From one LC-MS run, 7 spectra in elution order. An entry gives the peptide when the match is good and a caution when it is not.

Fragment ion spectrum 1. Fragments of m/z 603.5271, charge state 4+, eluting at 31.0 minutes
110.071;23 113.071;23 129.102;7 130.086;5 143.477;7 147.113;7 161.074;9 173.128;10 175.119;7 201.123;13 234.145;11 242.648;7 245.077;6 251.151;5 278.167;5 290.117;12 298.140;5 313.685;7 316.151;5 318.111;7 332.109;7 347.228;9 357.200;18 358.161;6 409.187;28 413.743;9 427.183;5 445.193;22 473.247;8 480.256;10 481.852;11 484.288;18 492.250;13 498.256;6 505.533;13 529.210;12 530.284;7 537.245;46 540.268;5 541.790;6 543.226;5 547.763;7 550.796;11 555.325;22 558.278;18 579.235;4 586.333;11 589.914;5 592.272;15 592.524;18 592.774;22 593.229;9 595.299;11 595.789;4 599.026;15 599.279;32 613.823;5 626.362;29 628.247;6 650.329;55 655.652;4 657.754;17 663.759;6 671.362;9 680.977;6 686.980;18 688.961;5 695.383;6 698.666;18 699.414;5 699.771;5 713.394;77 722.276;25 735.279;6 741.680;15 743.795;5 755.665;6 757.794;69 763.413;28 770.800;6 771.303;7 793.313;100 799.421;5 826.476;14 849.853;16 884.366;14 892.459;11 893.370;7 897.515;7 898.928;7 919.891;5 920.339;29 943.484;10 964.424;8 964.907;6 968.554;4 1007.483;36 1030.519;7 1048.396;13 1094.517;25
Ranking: {"(cam)-MEESRDDQHEEAALSAAHLSK": "tentative", "ME(cam)ESRDDQHEEAALSAAHLSK": "doubtful", "M(cam)EESRDDQHEEAALSAAHLSK": "doubtful"}
Fragment assignments under the best match: 110.071 -> imm H; 129.102 -> y(1)-H2O; 130.086 -> y(1)-NH3; 147.113 -> y(1); 161.074 -> a(1); 173.128 -> internal LS-CO; 201.123 -> internal LS; 234.145 -> y(2); 242.648 -> y(4)++; 251.151 -> internal HL; 278.167 -> y(5)++; 290.117 -> a(2); 313.685 -> y(6)++; 318.111 -> b(2); 347.228 -> y(3); 357.200 -> y(7)++; 413.743 -> y(8)++; 481.852 -> b(11)+++; 484.288 -> y(4); 505.533 -> b(12)+++; 529.210 -> b(13)+++; 555.325 -> y(5); 593.229 -> b(9)++; 599.026 -> p-H2O++++; 599.279 -> p-H2O++++ iso1; 613.823 -> y(12)++; 626.362 -> y(6); 655.652 -> y(18)+++; 657.754 -> b(10)++; 688.961 -> b(18)+++; 695.383 -> y(7)-H2O; 698.666 -> y(19)+++; 713.394 -> y(7); 722.276 -> b(11)++; 741.680 -> y(20)+++; 755.665 -> b(20)+++; 757.794 -> b(12)++; 793.313 -> b(13)++; 826.476 -> y(8); 849.853 -> b(14)++; 884.366 -> b(15)-H2O++; 893.370 -> b(15)++; 897.515 -> y(9); 919.891 -> b(16)-H2O++; 920.339 -> b(7); 968.554 -> y(10); 1048.396 -> b(8)

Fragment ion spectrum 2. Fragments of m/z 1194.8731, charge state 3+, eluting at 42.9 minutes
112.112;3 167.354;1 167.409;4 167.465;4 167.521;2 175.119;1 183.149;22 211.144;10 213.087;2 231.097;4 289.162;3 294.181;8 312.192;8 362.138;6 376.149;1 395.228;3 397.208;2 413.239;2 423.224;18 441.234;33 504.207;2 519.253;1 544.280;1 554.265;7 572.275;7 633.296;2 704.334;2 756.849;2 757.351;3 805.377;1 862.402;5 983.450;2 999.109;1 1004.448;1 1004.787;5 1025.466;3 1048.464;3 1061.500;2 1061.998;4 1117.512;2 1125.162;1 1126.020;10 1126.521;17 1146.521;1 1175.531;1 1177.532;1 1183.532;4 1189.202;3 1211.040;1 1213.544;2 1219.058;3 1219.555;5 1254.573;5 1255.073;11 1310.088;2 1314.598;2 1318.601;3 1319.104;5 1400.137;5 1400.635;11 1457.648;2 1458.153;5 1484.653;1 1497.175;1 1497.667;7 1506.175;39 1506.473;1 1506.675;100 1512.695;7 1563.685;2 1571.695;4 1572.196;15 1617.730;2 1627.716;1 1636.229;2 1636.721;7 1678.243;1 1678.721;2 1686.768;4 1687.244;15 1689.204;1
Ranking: {"(+26)-ALTEMPDYQAADERPNNQPTTSTYGTANTENR": "fairly confident"}
Fragment assignments: 175.119 -> y(1); 183.149 -> a(2); 211.144 -> b(2); 213.087 -> internal PD; 231.097 -> internal TE; 289.162 -> y(2); 294.181 -> b(3)-H2O; 312.192 -> b(3); 362.138 -> internal TEM; 376.149 -> internal PDY; 413.239 -> a(4); 423.224 -> b(4)-H2O; 441.234 -> b(4); 504.207 -> internal PDYQ; 519.253 -> y(4); 544.280 -> a(5); 554.265 -> b(5)-H2O; 572.275 -> b(5); 633.296 -> y(5); 704.334 -> y(6); 756.849 -> y(14)++; 757.351 -> y(14)++ iso1; 805.377 -> y(7); 862.402 -> y(8); 983.450 -> y(18)++; 1025.466 -> y(9); 1061.500 -> y(19)++; 1061.998 -> y(19)++ iso1; 1117.512 -> y(20)-NH3++; 1126.020 -> y(20)++; 1126.521 -> y(10); 1146.521 -> b(10); 1183.532 -> y(21)++; 1189.202 -> p-NH3+++; 1213.544 -> y(11); 1219.058 -> y(22)++; 1219.555 -> y(22)++ iso1; 1254.573 -> y(23)++; 1255.073 -> y(23)++ iso1; 1310.088 -> y(24)-NH3++; 1314.598 -> y(12); 1318.601 -> y(24)++; 1319.104 -> y(24)++ iso1; 1400.137 -> y(25)++; 1400.635 -> y(25)++ iso1; 1457.648 -> y(26)++; 1458.153 -> y(26)++ iso1; 1497.175 -> y(27)-H2O++; 1497.667 -> y(27)-NH3++; 1506.175 -> y(27)++; 1506.675 -> y(27)++ iso1; 1512.695 -> y(14); 1571.695 -> y(28)++; 1572.196 -> y(28)++ iso1; 1617.730 -> b(14); 1627.716 -> y(29)-NH3++; 1636.229 -> y(29)++

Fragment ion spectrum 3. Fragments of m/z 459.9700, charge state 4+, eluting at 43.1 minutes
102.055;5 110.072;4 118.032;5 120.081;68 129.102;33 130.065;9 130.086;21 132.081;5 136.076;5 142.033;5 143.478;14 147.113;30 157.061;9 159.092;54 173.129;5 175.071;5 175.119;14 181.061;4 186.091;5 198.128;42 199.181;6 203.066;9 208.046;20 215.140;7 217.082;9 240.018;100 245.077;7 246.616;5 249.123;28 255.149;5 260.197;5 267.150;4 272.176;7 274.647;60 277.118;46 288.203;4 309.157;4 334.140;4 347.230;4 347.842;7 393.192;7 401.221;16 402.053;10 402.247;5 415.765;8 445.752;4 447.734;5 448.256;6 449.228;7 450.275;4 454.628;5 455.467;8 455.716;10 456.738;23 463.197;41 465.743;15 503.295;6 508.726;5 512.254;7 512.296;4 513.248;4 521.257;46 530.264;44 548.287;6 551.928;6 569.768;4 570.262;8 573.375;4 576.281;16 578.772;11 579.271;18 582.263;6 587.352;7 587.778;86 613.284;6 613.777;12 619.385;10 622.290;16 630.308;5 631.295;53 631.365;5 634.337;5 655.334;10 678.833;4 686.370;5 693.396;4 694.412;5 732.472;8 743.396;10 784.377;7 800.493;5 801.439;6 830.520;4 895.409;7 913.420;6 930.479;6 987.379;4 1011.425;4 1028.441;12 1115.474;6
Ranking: {"FEWLSDEEAH(cam)FNKK": "tentative", "FEWLSDEEAHFNK(cam)K": "doubtful"}
Fragment assignments under the best match: 102.055 -> imm E; 110.072 -> imm H; 120.081 -> imm F; 129.102 -> y(1)-H2O; 130.086 -> y(1)-NH3; 147.113 -> y(1); 159.092 -> imm W; 175.071 -> internal SD-CO; 203.066 -> internal SD; 217.082 -> internal DE-CO; 245.077 -> internal DE; 249.123 -> a(2); 277.118 -> b(2); 401.221 -> y(6)++; 455.467 -> p-H2O++++; 455.716 -> p-NH3++++; 456.738 -> y(7)-H2O++; 463.197 -> b(3); 465.743 -> y(7)++; 521.257 -> y(8)-H2O++; 530.264 -> y(8)++; 548.287 -> a(4); 576.281 -> b(4); 578.772 -> y(9)-H2O++; 587.778 -> y(9)++; 622.290 -> y(10)-H2O++; 631.295 -> y(10)++; 678.833 -> y(11)-H2O++; 801.439 -> y(6); 930.479 -> y(7)

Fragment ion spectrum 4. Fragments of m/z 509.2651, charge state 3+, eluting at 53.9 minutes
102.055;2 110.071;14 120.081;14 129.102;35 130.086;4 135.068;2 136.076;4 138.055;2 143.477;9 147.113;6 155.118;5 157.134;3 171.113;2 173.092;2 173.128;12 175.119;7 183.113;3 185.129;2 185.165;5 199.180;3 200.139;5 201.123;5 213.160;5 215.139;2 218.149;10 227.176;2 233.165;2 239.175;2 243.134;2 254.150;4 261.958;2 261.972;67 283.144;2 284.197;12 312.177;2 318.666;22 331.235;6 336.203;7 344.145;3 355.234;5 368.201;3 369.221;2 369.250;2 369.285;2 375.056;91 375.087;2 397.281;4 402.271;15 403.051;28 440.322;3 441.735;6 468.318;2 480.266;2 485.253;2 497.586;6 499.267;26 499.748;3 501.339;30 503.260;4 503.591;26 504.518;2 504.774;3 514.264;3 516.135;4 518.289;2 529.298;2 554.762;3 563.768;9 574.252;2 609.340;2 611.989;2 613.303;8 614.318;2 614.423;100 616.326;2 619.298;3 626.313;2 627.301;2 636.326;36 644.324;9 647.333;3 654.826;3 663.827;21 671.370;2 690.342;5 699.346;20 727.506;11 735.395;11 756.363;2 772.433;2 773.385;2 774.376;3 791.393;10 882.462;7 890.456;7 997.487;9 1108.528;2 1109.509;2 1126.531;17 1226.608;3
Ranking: {"KATVEDFVHYFR(me)": "tentative"}
Fragment assignments: 102.055 -> imm E; 110.071 -> imm H; 120.081 -> imm F; 136.076 -> imm Y; 183.113 -> b(2)-NH3; 200.139 -> b(2); 318.666 -> y(4)++; 336.203 -> y(2); 344.145 -> internal VED; 368.201 -> y(5)++; 441.735 -> y(6)++; 499.267 -> y(3); 503.260 -> p-H2O+++; 503.591 -> p-NH3+++; 514.264 -> b(9)++; 529.298 -> b(5); 554.762 -> y(8)-H2O++; 563.768 -> y(8)++; 613.303 -> y(9)++; 616.326 -> a(6); 619.298 -> y(4)-NH3; 626.313 -> b(6)-H2O; 627.301 -> b(6)-NH3; 636.326 -> y(4); 644.324 -> b(6); 654.826 -> y(10)-H2O++; 663.827 -> y(10)++; 690.342 -> y(11)-H2O++; 699.346 -> y(11)++; 735.395 -> y(5); 773.385 -> b(7)-H2O; 791.393 -> b(7); 882.462 -> y(6); 890.456 -> b(8); 997.487 -> y(7); 1108.528 -> y(8)-H2O; 1109.509 -> y(8)-NH3; 1126.531 -> y(8)

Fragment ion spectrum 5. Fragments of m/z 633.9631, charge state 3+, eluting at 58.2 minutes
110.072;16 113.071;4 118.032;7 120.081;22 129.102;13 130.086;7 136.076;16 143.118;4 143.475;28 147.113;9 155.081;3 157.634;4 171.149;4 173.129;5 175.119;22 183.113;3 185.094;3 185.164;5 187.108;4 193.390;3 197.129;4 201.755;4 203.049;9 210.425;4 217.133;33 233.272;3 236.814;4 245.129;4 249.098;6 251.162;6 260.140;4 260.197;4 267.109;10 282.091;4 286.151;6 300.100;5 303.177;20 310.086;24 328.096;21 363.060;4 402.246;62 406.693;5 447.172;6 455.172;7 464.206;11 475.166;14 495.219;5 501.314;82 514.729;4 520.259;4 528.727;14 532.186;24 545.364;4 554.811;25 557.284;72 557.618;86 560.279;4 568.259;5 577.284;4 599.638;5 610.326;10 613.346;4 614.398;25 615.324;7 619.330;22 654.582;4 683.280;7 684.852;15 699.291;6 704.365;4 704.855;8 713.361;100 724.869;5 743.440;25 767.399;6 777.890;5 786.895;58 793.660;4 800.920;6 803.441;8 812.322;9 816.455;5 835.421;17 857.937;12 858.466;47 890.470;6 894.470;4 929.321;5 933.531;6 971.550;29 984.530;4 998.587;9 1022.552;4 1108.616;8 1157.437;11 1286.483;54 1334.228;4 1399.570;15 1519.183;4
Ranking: {"C(pyrocam)SPFGMEHLDEIVVQR": "leaning"}
Fragment assignments: 110.072 -> imm H; 120.081 -> imm F; 175.119 -> y(1); 185.094 -> internal SP; 203.049 -> a(2); 217.133 -> internal PF-CO; 245.129 -> internal PF; 249.098 -> internal EH-H2O; 251.162 -> y(4)++; 267.109 -> internal EH; 286.151 -> y(2)-NH3; 300.100 -> a(3); 303.177 -> y(2); 310.086 -> b(3)-H2O; 328.096 -> b(3); 402.246 -> y(3); 447.172 -> a(4); 455.172 -> internal GMEH; 475.166 -> b(4); 495.219 -> internal EHLD; 501.314 -> y(4); 532.186 -> b(5); 554.811 -> y(9)++; 557.284 -> y(14)+++; 557.618 -> y(14)+++ iso1; 610.326 -> y(10)-H2O++; 614.398 -> y(5); 619.330 -> y(10)++; 684.852 -> y(11)++; 699.291 -> internal PFGMEH; 704.855 -> y(12)-NH3++; 713.361 -> y(12)++; 743.440 -> y(6); 777.890 -> y(13)-H2O++; 786.895 -> y(13)++; 835.421 -> y(14)++; 858.466 -> y(7); 929.321 -> b(8); 971.550 -> y(8); 1108.616 -> y(9); 1157.437 -> b(10); 1286.483 -> b(11); 1399.570 -> b(12)

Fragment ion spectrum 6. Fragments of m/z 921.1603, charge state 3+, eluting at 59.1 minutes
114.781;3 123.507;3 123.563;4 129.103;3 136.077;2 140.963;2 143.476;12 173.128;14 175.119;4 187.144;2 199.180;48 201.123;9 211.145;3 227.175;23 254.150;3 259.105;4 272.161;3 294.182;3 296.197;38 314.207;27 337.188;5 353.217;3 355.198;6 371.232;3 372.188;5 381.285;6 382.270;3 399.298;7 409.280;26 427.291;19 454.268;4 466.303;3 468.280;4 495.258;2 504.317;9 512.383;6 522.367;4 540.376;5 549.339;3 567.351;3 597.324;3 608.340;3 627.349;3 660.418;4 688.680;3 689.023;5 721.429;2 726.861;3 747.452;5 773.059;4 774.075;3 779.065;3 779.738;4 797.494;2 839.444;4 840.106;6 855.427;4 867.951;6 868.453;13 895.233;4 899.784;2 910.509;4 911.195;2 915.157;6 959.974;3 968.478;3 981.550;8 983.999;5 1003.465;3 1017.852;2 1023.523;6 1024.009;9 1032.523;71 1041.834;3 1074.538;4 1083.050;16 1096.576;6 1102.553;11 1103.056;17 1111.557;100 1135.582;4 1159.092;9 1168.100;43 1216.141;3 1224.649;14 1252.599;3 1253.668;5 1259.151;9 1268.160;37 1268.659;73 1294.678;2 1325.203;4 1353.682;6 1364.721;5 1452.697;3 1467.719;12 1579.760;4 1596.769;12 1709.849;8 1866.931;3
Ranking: {"IISILGTPTK(fo)LENEQDAYSRPLFK": "leaning", "IISILGTPT(fo)KLENEQDAYSRPLFK": "doubtful"}
Fragment assignments under the best match: 129.103 -> y(1)-H2O; 136.077 -> imm Y; 173.128 -> internal IS-CO; 199.180 -> a(2); 201.123 -> internal IS; 211.145 -> internal PL; 227.175 -> b(2); 254.150 -> internal LGT-H2O; 272.161 -> internal LGT; 294.182 -> y(2); 296.197 -> b(3)-H2O; 314.207 -> b(3); 337.188 -> internal PTK(fo)-H2O; 353.217 -> internal TK(fo)L-H2O; 355.198 -> internal PTK(fo); 371.232 -> internal TK(fo)L; 399.298 -> a(4); 409.280 -> b(4)-H2O; 427.291 -> b(4); 468.280 -> internal PTK(fo)L; 504.317 -> y(4); 512.383 -> a(5); 522.367 -> b(5)-H2O; 540.376 -> b(5); 597.324 -> internal PTK(fo)LE; 660.418 -> y(5); 747.452 -> y(6); 855.427 -> y(14)++; 910.509 -> y(7); 915.157 -> p-H2O+++; 981.550 -> y(8); 983.999 -> y(16)++; 1023.523 -> y(17)-H2O++; 1024.009 -> y(17)-NH3++; 1032.523 -> y(17)++; 1074.538 -> y(18)-NH3++; 1083.050 -> y(18)++; 1096.576 -> y(9); 1102.553 -> y(19)-H2O++; 1103.056 -> y(19)-NH3++; 1111.557 -> y(19)++; 1159.092 -> y(20)-H2O++; 1168.100 -> y(20)++; 1216.141 -> y(21)-NH3++; 1224.649 -> y(10); 1259.151 -> y(22)-H2O++; 1268.160 -> y(22)++; 1268.659 -> y(22)++ iso1; 1353.682 -> y(11); 1467.719 -> y(12); 1596.769 -> y(13); 1709.849 -> y(14)

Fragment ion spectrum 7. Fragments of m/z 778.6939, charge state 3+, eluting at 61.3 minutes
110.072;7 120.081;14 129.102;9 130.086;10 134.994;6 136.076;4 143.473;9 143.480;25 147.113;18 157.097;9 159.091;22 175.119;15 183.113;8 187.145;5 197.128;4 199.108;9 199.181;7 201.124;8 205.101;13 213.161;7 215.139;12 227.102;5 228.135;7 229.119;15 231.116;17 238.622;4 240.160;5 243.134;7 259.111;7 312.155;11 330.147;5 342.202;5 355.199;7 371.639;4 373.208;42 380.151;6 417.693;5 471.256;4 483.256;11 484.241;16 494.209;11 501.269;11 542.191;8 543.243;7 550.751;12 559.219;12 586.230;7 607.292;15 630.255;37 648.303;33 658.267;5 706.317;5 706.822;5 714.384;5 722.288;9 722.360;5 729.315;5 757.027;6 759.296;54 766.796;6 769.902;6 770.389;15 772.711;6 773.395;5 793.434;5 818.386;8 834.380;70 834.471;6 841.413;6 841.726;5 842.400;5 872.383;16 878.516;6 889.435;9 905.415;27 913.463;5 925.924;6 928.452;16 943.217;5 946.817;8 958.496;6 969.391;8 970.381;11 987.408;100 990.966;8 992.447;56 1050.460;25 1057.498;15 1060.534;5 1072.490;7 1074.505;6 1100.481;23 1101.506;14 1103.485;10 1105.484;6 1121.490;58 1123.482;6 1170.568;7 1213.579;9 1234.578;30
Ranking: {"(+26)-TMADNAELDIIESAWM(ox)QPEK": "doubtful"}
Fragment assignments: 129.102 -> y(1)-H2O; 130.086 -> y(1)-NH3; 147.113 -> y(1); 159.091 -> imm W; 199.108 -> internal PE-CO; 201.124 -> internal LD-CO; 215.139 -> internal EL-CO; 227.102 -> internal PE; 229.119 -> internal LD; 231.116 -> a(2); 243.134 -> internal EL; 259.111 -> b(2); 330.147 -> b(3); 342.202 -> internal LDI; 355.199 -> y(3)-H2O; 373.208 -> y(3); 417.693 -> y(6)++; 483.256 -> y(4)-H2O; 484.241 -> y(4)-NH3; 501.269 -> y(4); 542.191 -> b(5)-NH3; 559.219 -> b(5); 630.255 -> b(6); 648.303 -> y(5); 759.296 -> b(7); 834.380 -> y(6); 872.383 -> b(8); 905.415 -> y(7); 928.452 -> y(8)-CH4SO; 969.391 -> b(9)-H2O; 970.381 -> b(9)-NH3; 987.408 -> b(9); 992.447 -> y(8); 1057.498 -> y(9)-CH4SO; 1072.490 -> a(10); 1100.481 -> b(10); 1103.485 -> y(9)-H2O; 1121.490 -> y(9); 1213.579 -> b(11); 1234.578 -> y(10)

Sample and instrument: Material from Caenorhabditis elegans was analysed. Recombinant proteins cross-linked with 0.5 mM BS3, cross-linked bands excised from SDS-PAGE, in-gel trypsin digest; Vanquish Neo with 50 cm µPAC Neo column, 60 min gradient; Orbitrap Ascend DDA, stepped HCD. The sample: treatment: BS3 cross-linking; dose: 0.5 mM BS3; extract: in-gel trypsin digest of cross-linked bands. Proteolytic enzyme: trypsin. These spectra were measured on Orbitrap Ascend.